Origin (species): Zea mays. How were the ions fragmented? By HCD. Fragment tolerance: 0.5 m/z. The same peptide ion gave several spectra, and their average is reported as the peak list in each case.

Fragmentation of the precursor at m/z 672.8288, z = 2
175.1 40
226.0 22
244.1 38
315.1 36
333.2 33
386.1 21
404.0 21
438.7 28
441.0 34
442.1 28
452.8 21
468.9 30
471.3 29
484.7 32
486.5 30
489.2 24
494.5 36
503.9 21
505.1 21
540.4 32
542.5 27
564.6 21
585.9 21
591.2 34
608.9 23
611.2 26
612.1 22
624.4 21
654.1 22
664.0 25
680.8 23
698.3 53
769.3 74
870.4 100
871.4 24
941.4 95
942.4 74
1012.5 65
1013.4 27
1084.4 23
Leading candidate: SSSAAATASAVHER 99%
Theoretical neutral mass: 1343.6430 Da
Share of listed intensity explained: 58%
Bonds covered: 9 of 13
Residues the ladder does not order: H12-R14
Peak identities:
870.4 y8
941.4 y9
769.3 y7
1012.5 y10
698.3 y6
175.1 y1 or b2
244.1 b3-H2O
315.1 b4-H2O
441.0 y3
333.2 b4
540.4 y4
471.3 y9++
542.5 y11++
1013.4 y10 iso1
611.2 y5
664.0 precursor-H2O++
871.4 y8 iso1
585.9 y12++ or b13++
386.1 b5-H2O